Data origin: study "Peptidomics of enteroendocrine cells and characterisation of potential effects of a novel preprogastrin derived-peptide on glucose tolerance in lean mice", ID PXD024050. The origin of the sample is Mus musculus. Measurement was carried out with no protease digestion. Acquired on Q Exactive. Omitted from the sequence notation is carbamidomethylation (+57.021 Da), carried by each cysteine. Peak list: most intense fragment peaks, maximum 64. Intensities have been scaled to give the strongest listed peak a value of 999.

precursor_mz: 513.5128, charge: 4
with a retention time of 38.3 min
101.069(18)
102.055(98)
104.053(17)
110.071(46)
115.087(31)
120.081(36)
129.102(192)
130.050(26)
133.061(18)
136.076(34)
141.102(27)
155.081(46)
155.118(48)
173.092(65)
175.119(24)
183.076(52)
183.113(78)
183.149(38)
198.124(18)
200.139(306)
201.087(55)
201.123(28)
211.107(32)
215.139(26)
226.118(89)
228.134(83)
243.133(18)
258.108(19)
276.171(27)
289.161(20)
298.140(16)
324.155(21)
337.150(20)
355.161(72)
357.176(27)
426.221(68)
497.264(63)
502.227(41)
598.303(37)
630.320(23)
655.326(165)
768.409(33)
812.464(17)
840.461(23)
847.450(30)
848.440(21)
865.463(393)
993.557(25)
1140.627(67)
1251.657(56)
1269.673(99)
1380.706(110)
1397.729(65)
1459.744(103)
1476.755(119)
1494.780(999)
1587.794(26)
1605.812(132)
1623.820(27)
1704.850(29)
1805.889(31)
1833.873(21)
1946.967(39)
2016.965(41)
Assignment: NLEAEPQEFKPIGTAHNR
Probability correct: 0.99
Mods: none | Formula: C89H139N27O29 | Theoretical neutral mass: 2050.0232 Da | Precursor mass error: -0.5 ppm | Bonds covered: 15 of 17 | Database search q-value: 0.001 | Protein: PDZ and LIM domain protein 3 (Pdlim3, O70209) | Observed mass: 2050.022 Da | Stretches of unproven order: N1-L2, T14-A15
Peak labels: 175.12 y1, 289.16 y2, 426.22 y3, 598.30 y5, 655.33 y6, 768.41 y7, 865.46 y8, 993.56 y9, 1140.63 y10, 1269.67 y11, 1397.73 y12, 1494.78 y13, 1623.82 y14, 228.13 b2, 357.18 b3, 847.45 y8-H2O, 848.44 y8-NH3, 1251.66 y11-H2O, 1380.71 y12-NH3, 1605.81 y14-H2O, 1805.89 y16-H2O, 211.11 b2-NH3, 200.14 a2, 155.08 int. TA-H2O, 173.09 int. TA, 183.08 int. EA-H2O, 198.12 int. PQ-CO, 201.09 int. EA, 215.14 int. LE-CO, 226.12 int. PQ, 243.13 int. LE, 258.11 int. QE, 276.17 int. FK, 298.14 int. AEP, 337.15 int. EPQ-H2O, 355.16 int. EPQ, 502.23 int. PQEF, 630.32 int. PQEFK, 101.07 Q immonium, 102.06 E immonium, 110.07 H immonium, 120.08 F immonium